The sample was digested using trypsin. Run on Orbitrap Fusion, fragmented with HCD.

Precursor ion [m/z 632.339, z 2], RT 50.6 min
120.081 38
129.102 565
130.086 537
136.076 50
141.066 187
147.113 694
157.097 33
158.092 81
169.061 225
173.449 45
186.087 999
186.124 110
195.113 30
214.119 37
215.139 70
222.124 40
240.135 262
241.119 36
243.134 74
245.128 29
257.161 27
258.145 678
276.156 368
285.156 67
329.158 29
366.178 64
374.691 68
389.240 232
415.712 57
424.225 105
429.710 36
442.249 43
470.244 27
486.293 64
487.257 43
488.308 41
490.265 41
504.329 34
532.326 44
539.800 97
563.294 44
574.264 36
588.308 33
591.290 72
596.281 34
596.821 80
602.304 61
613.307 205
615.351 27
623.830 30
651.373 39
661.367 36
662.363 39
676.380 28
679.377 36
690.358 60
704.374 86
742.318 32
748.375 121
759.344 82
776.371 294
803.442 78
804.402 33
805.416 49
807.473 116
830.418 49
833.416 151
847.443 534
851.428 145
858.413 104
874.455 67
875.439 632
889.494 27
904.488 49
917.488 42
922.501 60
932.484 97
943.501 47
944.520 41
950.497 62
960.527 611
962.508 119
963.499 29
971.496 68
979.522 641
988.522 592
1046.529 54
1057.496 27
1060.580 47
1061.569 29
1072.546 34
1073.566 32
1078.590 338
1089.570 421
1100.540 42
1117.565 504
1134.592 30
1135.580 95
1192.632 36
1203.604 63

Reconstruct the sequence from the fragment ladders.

The neutral mass is 1262.663 Da for the 2+ precursor at m/z 632.339.

y series, C-terminal residue first, counted from water plus a proton (19.018):
y1 147.113: +128.095 = K
y2 276.156: +129.043 = E
y3 389.240: +113.084 = L/I
y4 488.308: +99.068 = V
y5 651.373: +163.065 = Y
y6 807.473: +156.100 = R
y7 922.501: +115.028 = D
y8 979.522: +57.021 = G
y9 1078.590: +99.068 = V
y10 1192.632: +114.042 = N
From the end of the y ladder to the whole peptide (MH+): 71.04 = A

The b ladder begins at 1.007 (a proton) and is read from the N-terminus:
b2 186.087: +185.080 = perhaps A + N, or G + Q (order unknown)
b3 285.156: +99.069 = V
b 613.307: +328.151 = a gap of unknown composition
b 776.371: +163.064 = Y
b 875.439: +99.068 = V
b 988.522: +113.083 = L/I
b 1117.565: +129.043 = E
Delta mass, final b ion to full peptide (MH+ minus water): 128.10 = K

The matched sequence, ANVGDRYVLEK, has a theoretical mass of 1262.662 Da. Note that the steps do not separate L from I.

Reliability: 0.99
Explained peaks: {"186.087": "b2", "147.113": "y1", "258.145": "y2-18", "979.522": "y8", "875.439": "b8", "960.527": "a9", "988.522": "b9", "129.102": "y1-18", "130.086": "y1-17", "847.443": "a8", "1117.565": "b10", "1089.570": "a10", "276.156": "y2", "1078.590": "y9", "776.371": "b7", "389.240": "y3", "169.061": "b2-17", "613.307": "b6", "748.375": "a7", "807.473": "y6", "186.124": "internal NV-28", "858.413": "b8-17", "539.800": "y9(2+)", "759.344": "b7-17", "158.092": "a2", "596.821": "y10(2+)", "243.134": "internal LE", "215.139": "internal LE-28", "971.496": "b9-17", "285.156": "b3", "922.501": "y7", "136.076": "Y immonium", "904.488": "y7-18", "1060.580": "y9-18", "532.326": "internal RYVL", "1100.540": "b10-17", "490.265": "y8(2+)", "488.308": "y4", "651.373": "y5", "214.119": "internal NV", "1192.632": "y10", "429.710": "b8-17(2+)", "596.281": "b6-17", "157.097": "internal VG", "588.308": "y10-17(2+)", "623.830": "precursor-17(2+)", "1061.569": "y9-17", "329.158": "internal GDR", "257.161": "a3"}